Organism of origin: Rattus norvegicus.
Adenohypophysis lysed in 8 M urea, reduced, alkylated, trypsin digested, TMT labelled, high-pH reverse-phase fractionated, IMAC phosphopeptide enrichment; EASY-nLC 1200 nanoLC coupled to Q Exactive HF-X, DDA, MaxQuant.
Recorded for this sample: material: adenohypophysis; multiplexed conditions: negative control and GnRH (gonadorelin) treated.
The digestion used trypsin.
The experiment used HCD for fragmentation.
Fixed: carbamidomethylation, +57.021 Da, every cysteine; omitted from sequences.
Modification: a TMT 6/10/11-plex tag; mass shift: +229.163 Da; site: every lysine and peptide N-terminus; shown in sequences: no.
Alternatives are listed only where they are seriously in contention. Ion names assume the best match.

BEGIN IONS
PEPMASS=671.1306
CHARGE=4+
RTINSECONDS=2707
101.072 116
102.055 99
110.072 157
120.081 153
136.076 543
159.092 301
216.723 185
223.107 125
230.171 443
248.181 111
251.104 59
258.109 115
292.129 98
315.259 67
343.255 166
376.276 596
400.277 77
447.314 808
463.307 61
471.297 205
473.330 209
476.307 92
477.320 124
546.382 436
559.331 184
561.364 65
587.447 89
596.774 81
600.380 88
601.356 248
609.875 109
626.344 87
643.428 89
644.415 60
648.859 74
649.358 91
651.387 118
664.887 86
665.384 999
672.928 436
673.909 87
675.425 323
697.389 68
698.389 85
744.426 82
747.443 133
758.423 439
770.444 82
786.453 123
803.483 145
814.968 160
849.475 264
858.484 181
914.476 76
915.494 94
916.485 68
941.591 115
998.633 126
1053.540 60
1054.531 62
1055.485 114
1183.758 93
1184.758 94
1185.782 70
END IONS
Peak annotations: y1 +K = 376.28; y2 +A = 447.31; y3 +V = 546.38; y4 +E = 675.43; y5 +Q = 803.48; b4 = 941.59; b4^2+ = 471.30; b6^2+ +PY = 601.36; b7^2+ +Q = 665.38; b8^2+ +W = 758.42; b9^2+ +L = 814.97; b10^2+ +S = 858.48; y5-NH3 = 786.45; b10-H2O^2+ = 849.48; internal SY-CO = 223.11; internal SY = 251.10; internal EQ = 258.11; internal YQ = 292.13; Imm-Q = 101.07; Imm-E = 102.06; Imm-Y = 136.08; Imm-W = 159.09; whole tag = 230.17
Sequences that fit:
#1 KPEQPYQWLSYQEVAK: almost certain, 99%
Mods: only the fixed ones
Elemental formula: C117[13C]12H196N25[15N]3O33
Calculated mass: 2680.4833 Da
Error: +3.7 ppm
Share of listed intensity explained: 61%
Bond coverage: 11 of 15
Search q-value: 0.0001
Source protein: Long-chain-fatty-acid--CoA ligase 6 (Acsl6, P33124)
Position in protein: 113-128
Taxon: Rattus norvegicus
Neutral mass: 2680.493 Da